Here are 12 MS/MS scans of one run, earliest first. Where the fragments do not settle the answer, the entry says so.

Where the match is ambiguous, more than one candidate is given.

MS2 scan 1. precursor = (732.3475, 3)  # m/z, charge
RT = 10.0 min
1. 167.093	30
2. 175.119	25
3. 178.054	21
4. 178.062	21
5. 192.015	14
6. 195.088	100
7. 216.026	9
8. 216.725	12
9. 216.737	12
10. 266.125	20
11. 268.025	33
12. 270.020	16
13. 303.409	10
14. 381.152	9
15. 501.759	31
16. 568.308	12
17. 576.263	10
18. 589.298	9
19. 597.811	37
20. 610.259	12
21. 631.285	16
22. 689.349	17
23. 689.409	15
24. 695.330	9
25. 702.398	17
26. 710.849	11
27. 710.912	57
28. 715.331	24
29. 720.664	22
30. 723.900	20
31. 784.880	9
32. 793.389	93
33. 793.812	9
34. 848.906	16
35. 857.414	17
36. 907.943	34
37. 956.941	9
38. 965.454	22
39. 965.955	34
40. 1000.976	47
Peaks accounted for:
* 175.119 = y1
* 501.759 = y9^2
* 695.330 = y13^2
* 793.389 = y15^2
* 857.414 = y16^2
* 907.943 = y17^2
* 965.454 = y18^2
* 1000.976 = y19^2
* 195.088 = b2
* 266.125 = b3
* 381.152 = b4
* 610.259 = b6
* 784.880 = y15-17^2
* 848.906 = y16-17^2
* 956.941 = y18-17^2
* 167.093 = a2
* 965.955 = y18^2 isotope
Likeliest peptide: GHADTQPVASNDTEAGRAQNR - 90%

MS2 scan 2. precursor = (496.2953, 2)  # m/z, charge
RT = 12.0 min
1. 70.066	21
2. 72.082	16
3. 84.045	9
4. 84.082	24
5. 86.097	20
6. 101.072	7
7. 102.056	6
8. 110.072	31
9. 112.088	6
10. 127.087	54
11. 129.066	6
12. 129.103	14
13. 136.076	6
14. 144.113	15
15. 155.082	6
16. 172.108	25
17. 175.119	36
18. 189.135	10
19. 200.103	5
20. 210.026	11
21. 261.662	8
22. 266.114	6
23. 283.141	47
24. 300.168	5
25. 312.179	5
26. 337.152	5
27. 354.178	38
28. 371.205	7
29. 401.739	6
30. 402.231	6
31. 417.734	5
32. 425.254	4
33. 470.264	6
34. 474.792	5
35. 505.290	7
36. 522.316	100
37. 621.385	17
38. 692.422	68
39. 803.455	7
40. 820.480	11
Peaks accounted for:
* 175.119 = y1
* 312.179 = y2
* 522.316 = y4
* 261.662 = y4^2
* 621.385 = y5
* 692.422 = y6
* 820.480 = y7
* 172.108 = b1
* 300.168 = b2
* 371.205 = b3
* 505.290 = y4-17
* 803.455 = y7-17
* 402.231 = y7-17^2
* 283.141 = b2-17
* 354.178 = b3-17
* 144.113 = a1
* 200.103 = int. QA
* 70.066 = imm. P
* 72.082 = imm. V
* 84.045 = imm. Q-17
* 84.082 = imm. K-17
* 86.097 = imm. L/I
* 101.072 = imm. Q
* 110.072 = imm. H
* 112.088 = imm. R-17
Likeliest peptide: [Carbamyl]-KQAVPLHR - 60%; K[Carbamyl]QAVPLHR - 30%

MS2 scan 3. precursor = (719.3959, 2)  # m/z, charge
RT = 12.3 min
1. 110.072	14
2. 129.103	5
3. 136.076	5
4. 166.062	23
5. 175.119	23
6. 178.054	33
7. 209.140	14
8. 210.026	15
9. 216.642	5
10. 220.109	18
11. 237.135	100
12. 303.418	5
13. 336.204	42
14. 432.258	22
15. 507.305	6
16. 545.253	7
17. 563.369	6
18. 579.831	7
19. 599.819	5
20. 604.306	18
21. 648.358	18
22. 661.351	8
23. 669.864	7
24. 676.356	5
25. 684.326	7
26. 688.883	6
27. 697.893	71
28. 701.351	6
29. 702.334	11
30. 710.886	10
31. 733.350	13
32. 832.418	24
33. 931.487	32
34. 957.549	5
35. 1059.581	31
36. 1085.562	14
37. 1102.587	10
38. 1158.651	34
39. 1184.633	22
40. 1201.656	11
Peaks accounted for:
* 175.119 = y1
* 432.258 = y3
* 604.306 = y5
* 733.350 = y6
* 832.418 = y7
* 931.487 = y8
* 1102.587 = y9
* 1201.656 = y10
* 669.864 = y11^2
* 237.135 = b2
* 336.204 = b3
* 507.305 = b4
* 1085.562 = y9-17
* 1184.633 = y10-17
* 661.351 = y11-17^2
* 209.140 = a2
* 710.886 = precursor-17^2
* 110.072 = imm. H
Likeliest peptide: VHVK[Carbamyl]VVEGDKER - 90%

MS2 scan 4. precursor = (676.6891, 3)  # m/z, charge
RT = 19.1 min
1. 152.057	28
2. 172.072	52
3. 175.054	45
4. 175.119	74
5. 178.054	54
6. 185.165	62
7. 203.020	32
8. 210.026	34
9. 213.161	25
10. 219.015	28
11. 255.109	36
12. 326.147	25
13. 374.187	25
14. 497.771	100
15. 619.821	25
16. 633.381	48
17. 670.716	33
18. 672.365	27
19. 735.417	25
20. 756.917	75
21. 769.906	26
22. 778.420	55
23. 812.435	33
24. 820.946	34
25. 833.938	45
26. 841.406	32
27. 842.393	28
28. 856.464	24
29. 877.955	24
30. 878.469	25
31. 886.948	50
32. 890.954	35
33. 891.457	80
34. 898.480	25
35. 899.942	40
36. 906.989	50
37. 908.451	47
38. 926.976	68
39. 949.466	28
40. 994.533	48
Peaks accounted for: none
Likeliest peptide: unidentified

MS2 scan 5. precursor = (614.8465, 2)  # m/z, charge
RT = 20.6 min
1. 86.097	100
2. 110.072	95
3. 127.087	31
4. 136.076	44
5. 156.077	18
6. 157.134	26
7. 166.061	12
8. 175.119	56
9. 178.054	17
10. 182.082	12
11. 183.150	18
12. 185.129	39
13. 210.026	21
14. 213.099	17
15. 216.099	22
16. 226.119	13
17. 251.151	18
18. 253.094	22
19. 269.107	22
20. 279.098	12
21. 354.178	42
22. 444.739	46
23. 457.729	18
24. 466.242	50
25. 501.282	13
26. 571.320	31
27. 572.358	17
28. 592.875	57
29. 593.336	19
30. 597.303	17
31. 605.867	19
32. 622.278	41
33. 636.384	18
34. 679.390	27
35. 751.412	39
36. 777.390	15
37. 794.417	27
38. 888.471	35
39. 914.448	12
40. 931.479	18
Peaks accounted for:
* 175.119 = y1
* 679.390 = y5
* 794.417 = y6
* 931.479 = y7
* 466.242 = y7^2
* 185.129 = b2
* 777.390 = y6-17
* 914.448 = y7-17
* 457.729 = y7-17^2
* 157.134 = a2
* 251.151 = int. IH
* 253.094 = int. HD
* 279.098 = int. DY
* 86.097 = imm. L/I
* 110.072 = imm. H
* 136.076 = imm. Y
Likeliest peptide: ALIHDYAVK[Carbamyl]R - 75%

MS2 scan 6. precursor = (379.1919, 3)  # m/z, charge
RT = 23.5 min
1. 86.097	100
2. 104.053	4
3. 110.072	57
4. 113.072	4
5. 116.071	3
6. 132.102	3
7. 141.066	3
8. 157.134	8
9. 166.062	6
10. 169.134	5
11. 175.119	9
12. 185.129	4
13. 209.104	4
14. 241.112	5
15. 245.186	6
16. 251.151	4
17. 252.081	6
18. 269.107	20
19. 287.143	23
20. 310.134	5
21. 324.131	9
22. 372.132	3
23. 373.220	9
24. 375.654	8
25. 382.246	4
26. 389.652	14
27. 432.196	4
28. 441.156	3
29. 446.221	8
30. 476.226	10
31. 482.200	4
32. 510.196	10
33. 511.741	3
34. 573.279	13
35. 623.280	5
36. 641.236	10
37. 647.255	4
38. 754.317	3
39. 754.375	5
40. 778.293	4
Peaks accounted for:
* 132.102 = y1
* 245.186 = y2
* 382.246 = y3
* 754.375 = y7
* 446.221 = y8^2
* 511.741 = y9^2
* 754.317 = b7
* 209.104 = int. AH
* 241.112 = int. MH-28
* 251.151 = int. HL
* 269.107 = int. MH
* 441.156 = int. MHGD
* 86.097 = imm. L/I
* 104.053 = imm. M
* 110.072 = imm. H
Likeliest peptide: LMHGDEAHLL - 90%

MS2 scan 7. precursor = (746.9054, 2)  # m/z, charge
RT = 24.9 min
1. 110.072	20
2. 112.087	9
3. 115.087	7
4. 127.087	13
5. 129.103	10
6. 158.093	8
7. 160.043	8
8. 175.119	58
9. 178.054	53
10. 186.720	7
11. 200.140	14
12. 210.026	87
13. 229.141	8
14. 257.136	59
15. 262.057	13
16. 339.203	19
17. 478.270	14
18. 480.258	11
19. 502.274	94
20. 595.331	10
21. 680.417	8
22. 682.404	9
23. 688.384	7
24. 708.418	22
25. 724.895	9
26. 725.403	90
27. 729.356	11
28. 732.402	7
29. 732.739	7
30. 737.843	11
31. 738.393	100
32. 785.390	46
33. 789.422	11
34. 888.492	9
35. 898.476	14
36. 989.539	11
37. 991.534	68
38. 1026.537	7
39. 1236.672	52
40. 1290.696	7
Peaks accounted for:
* 175.119 = y1
* 502.274 = y4
* 785.390 = y7
* 898.476 = y8
* 1026.537 = y9
* 1236.672 = y11
* 257.136 = b2
* 595.331 = b5
* 708.418 = b6
* 991.534 = b9
* 158.093 = y1-17
* 688.384 = y12-17^2
* 229.141 = a2
* 680.417 = a6
* 738.393 = precursor-17^2
* 339.203 = int. PLQ
* 112.087 = imm. R-17
Likeliest peptide: [Carbamyl]-GRPLQLPADQQAR - 85%

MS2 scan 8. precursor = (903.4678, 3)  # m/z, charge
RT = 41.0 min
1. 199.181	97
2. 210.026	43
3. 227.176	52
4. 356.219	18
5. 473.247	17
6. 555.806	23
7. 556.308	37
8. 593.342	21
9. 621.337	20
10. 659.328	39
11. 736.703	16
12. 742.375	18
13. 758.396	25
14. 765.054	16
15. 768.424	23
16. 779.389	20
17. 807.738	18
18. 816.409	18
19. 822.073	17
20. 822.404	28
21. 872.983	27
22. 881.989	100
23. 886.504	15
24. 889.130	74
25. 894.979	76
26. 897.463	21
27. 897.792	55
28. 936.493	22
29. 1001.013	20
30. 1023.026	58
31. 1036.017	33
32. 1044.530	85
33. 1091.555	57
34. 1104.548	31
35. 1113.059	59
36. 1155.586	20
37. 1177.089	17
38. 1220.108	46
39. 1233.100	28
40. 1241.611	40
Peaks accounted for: none
Likeliest peptide: unidentified

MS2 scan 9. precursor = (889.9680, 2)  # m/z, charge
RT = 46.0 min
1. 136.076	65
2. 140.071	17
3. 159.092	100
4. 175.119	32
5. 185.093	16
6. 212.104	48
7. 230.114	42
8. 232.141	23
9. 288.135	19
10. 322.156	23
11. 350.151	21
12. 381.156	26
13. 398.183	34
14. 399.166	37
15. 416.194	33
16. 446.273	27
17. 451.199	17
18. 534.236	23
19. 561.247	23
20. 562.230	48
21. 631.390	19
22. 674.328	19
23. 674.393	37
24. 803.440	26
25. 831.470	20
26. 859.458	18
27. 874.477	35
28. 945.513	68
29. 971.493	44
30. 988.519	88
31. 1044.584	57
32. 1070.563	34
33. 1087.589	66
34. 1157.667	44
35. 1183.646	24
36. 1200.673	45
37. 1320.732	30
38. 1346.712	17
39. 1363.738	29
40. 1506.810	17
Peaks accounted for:
* 175.119 = y1
* 232.141 = y2
* 446.273 = y4
* 674.393 = y6
* 803.440 = y7
* 874.477 = y8
* 988.519 = y9
* 1087.589 = y10
* 1200.673 = y11
* 1363.738 = y12
* 230.114 = b2
* 416.194 = b3
* 971.493 = y9-17
* 1070.563 = y10-17
* 1183.646 = y11-17
* 1346.712 = y12-17
* 212.104 = b2-18
* 398.183 = b3-18
* 399.166 = b3-17
* 561.247 = b4-18
* 562.230 = b4-17
* 674.328 = b5-18
* 288.135 = int. TW
* 322.156 = int. WY-28
* 350.151 = int. WY
* 451.199 = int. TWY
* 136.076 = imm. Y
* 159.092 = imm. W
Likeliest peptide: QTWYLVNAEGK[Carbamyl]TLGR - 90%

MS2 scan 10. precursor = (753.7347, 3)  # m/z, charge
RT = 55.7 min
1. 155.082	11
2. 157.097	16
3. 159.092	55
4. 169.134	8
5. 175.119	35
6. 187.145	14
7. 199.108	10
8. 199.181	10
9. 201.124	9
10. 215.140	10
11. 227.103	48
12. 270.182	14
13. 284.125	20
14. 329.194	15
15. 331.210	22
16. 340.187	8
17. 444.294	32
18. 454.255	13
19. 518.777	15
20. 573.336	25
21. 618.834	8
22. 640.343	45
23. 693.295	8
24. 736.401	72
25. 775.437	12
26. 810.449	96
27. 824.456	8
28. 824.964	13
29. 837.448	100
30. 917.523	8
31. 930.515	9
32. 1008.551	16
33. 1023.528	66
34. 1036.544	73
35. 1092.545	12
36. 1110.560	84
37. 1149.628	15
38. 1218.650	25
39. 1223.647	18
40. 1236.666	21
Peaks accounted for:
* 175.119 = y1
* 331.210 = y3
* 444.294 = y4
* 573.336 = y5
* 736.401 = y6
* 837.448 = y7
* 1023.528 = y8
* 1110.560 = y9
* 1223.647 = y10
* 329.194 = b3
* 640.343 = b6
* 810.449 = b8
* 454.255 = b9^2
* 1036.544 = b10
* 518.777 = b10^2
* 1149.628 = b11
* 1236.666 = b12
* 618.834 = b12^2
* 1092.545 = y9-18
* 155.082 = b2-18
* 1218.650 = b12-18
* 1008.551 = a10
* 157.097 = int. GV
* 199.108 = int. PE-28
* 201.124 = int. LS
* 227.103 = int. PE
* 270.182 = int. LGV
* 284.125 = int. GPE
* 340.187 = int. PEL
* 159.092 = imm. W
Likeliest peptide: TARPVDLGPELSWTYELGVR - 99%

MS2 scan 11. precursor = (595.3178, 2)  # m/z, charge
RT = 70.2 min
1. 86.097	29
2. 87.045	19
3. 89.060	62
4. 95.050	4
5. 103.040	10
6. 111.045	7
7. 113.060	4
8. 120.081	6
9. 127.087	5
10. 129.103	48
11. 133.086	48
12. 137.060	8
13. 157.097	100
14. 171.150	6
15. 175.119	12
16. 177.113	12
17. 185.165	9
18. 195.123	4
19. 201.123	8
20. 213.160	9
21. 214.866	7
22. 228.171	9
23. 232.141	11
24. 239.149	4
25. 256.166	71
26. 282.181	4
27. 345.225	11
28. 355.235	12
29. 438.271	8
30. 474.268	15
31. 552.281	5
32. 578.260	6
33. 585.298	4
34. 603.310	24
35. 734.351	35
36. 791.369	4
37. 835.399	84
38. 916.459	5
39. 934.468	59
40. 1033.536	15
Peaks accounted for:
* 175.119 = y1
* 232.141 = y2
* 345.225 = y3
* 474.268 = y4
* 603.310 = y5
* 734.351 = y6
* 835.399 = y7
* 934.468 = y8
* 1033.536 = y9
* 157.097 = b1
* 256.166 = b2
* 355.235 = b3
* 585.298 = y5-18
* 916.459 = y8-18
* 438.271 = b4-18
* 129.103 = a1
* 228.171 = a2
* 201.123 = int. VT
* 86.097 = imm. L/I
Likeliest peptide: [Carbamyl]-LVVTMEELGR - 85%

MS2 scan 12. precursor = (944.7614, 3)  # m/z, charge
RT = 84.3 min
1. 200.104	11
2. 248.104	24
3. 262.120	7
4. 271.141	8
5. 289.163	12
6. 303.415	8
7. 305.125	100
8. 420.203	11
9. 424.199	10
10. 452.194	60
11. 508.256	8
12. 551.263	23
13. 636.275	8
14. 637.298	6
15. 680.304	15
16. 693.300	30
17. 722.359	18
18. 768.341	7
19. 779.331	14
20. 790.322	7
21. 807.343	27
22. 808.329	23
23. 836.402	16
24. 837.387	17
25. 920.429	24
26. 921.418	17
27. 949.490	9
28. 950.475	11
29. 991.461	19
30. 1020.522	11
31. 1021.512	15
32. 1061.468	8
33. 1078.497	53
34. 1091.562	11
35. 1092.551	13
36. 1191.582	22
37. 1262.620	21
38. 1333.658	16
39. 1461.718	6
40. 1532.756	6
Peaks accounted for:
* 289.163 = y3
* 420.203 = y4
* 636.275 = y6
* 693.300 = y7
* 807.343 = y8
* 920.429 = y9
* 991.461 = y10
* 1078.497 = y11
* 1191.582 = y12
* 1262.620 = y13
* 1333.658 = y14
* 1461.718 = y15
* 1532.756 = y16
* 248.104 = b2
* 305.125 = b3
* 452.194 = b4
* 551.263 = b5
* 680.304 = b6
* 790.322 = y8-17
* 1061.468 = y11-17
* 722.359 = y15-18^2
* 424.199 = a4
* 200.104 = int. AQ
* 271.141 = int. AQA
Likeliest peptide: [Carbamyl]-GFGFVEMSSDAEAQAAISALNGSEMGGR - 90%

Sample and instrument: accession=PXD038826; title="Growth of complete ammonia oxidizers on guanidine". The sample is from Candidatus Nitrospira inopinata. For digestion, trypsin was used. Setup: Q Exactive HF, HCD.